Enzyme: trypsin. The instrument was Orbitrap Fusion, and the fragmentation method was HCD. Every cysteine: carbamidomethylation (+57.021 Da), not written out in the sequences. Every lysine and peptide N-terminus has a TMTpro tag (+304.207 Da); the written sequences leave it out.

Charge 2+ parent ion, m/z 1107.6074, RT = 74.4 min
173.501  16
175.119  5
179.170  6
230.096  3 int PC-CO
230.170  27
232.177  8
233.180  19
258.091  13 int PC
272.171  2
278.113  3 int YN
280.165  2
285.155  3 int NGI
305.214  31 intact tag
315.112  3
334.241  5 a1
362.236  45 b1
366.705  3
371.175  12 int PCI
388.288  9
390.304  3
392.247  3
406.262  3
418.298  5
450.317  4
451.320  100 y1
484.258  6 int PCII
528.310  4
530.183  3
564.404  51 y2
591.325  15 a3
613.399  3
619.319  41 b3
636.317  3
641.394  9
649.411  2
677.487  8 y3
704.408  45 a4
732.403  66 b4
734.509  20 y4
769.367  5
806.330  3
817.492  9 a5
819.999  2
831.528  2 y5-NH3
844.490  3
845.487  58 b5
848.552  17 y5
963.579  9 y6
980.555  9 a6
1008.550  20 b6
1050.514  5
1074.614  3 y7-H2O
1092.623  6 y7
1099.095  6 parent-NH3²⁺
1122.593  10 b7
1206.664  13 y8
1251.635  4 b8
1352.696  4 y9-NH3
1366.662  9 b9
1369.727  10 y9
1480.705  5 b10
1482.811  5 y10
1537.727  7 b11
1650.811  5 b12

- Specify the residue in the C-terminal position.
  Lysine (K).

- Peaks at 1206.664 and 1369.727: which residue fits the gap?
  Difference 163.063, in line with tyrosine (Y) (residue mass 163.063).

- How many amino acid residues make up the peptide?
  Length: 14 residues.

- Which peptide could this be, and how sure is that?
  GPCIIYNEDNGIIK [0.99]

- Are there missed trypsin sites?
  None were missed.

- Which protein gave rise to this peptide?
  Large ribosomal subunit protein uL4 (Rpl4, P50878), residues 206 to 219 (not unique: other genes encoding it, 2).

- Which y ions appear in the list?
  y1, y2, y3, y4, y5, y6, y7, y8, y9 and y10.